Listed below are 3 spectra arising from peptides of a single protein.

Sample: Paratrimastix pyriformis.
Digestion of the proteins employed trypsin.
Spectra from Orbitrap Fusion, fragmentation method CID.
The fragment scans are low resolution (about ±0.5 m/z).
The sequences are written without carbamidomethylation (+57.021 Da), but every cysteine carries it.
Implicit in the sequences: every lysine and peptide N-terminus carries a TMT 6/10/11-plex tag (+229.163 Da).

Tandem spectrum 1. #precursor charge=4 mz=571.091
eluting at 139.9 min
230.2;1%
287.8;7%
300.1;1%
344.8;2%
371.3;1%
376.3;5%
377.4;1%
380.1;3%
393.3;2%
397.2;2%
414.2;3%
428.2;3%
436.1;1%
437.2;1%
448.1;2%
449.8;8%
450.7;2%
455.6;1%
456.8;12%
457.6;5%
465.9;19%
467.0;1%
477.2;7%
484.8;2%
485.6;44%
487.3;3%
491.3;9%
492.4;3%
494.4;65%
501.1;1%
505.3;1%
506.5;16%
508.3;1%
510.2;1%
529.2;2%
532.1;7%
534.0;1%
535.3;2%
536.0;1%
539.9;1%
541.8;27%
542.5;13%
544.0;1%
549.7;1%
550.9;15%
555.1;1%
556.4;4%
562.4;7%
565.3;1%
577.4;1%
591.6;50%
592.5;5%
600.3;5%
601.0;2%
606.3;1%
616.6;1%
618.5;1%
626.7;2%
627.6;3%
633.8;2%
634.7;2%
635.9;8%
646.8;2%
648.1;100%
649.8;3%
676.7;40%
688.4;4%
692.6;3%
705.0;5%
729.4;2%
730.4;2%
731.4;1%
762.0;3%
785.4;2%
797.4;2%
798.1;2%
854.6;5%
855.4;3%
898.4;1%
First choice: HIAAYLLAVLGGNANPTK - 99%
Matched peaks:
  376.3 y1
  477.2 y2
  688.4 y4
  465.9 y7 2+
  494.4 y8 2+
  550.9 y9 2+
  600.3 y10 2+
  635.9 y11 2+
  692.6 y12 2+
  449.8 b6 2+
  506.5 b7 2+
  591.6 b9 2+
  648.1 b10 2+
  676.7 b11 2+
  705.0 b12 2+
  762.0 b13 2+
  797.4 b14 2+
  854.6 b15 2+
  541.8 b8 2+ or y9-H2O 2+
  377.4 y1 iso1

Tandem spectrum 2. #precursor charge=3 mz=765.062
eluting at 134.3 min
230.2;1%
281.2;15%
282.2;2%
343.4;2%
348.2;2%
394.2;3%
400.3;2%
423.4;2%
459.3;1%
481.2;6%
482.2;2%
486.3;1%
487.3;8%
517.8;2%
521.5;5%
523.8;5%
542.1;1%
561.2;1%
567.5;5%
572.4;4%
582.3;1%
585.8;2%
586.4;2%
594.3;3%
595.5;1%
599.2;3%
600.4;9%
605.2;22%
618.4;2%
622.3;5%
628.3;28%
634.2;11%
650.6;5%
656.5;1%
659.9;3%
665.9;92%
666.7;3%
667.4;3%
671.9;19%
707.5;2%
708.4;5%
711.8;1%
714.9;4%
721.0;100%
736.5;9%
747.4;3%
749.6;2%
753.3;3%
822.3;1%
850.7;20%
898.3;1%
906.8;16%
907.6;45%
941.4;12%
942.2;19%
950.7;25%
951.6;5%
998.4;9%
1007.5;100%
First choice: KEEPVEEDGPMLSLFD - 99%
Matched peaks:
  281.2 y2
  394.2 y3
  481.2 y4
  594.3 y5
  521.5 b5 2+
  585.8 b6 2+
  650.6 b7 2+
  736.5 b9 2+
  850.7 b11 2+
  906.8 b12 2+
  950.7 b13 2+
  941.4 b13-H2O 2+
  998.4 b14-H2O 2+ or b14-NH3 2+
  482.2 y4 iso1
  595.5 y5 iso1

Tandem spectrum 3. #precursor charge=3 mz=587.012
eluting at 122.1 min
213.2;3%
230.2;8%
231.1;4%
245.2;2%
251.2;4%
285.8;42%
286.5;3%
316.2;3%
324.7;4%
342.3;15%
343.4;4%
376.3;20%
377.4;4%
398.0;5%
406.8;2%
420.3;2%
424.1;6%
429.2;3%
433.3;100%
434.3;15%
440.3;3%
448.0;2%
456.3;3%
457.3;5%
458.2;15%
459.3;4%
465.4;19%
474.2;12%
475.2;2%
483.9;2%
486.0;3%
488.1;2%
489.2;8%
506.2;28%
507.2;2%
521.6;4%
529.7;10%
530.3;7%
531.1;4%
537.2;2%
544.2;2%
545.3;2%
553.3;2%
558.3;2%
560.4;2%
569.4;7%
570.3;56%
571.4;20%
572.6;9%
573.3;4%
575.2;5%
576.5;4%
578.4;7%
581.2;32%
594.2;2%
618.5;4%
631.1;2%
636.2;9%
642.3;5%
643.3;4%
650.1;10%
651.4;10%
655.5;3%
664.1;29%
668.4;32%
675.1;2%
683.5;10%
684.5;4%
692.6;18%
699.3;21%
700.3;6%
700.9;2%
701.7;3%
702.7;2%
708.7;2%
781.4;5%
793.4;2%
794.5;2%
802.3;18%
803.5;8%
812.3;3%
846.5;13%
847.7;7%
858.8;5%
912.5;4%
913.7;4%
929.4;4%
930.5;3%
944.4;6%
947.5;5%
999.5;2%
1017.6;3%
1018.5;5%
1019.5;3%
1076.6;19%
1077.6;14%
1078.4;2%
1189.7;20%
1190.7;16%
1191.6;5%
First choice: LDQLFTELHGK - 99%
Matched peaks:
  376.3 y1
  433.3 y2
  570.3 y3
  285.8 y3 2+
  683.5 y4
  342.3 y4 2+
  406.8 y5 2+
  913.7 y6
  457.3 y6 2+
  651.4 y9 2+
  458.2 b2
  846.5 b5
  947.5 b6
  474.2 b6 2+
  1076.6 b7
  1189.7 b8
  664.1 b9 2+
  692.6 b10 2+
  553.3 y3-NH3
  440.3 b2-H2O
  569.4 b3-NH3
  465.4 b6-H2O 2+
  529.7 b7-H2O 2+
  581.2 parent-H2O 3+
  377.4 y1 iso1
  434.3 y2 iso1
  459.3 b2 iso1
  571.4 y3 iso1
  684.5 y4 iso1
  847.7 b5 iso1
  1077.6 b7 iso1
  1190.7 b8 iso1

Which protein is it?
Large subunit ribosomal protein LP2 (PAPYR_6855, A0ABQ8UFR8).

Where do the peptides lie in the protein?
HIAAYLLAVLGGNANPTK (76-93), LDQLFTELHGK (112-122), KEEPVEEDGPMLSLFD (170-185).

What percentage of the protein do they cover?
45 of 185 residues covered (24%).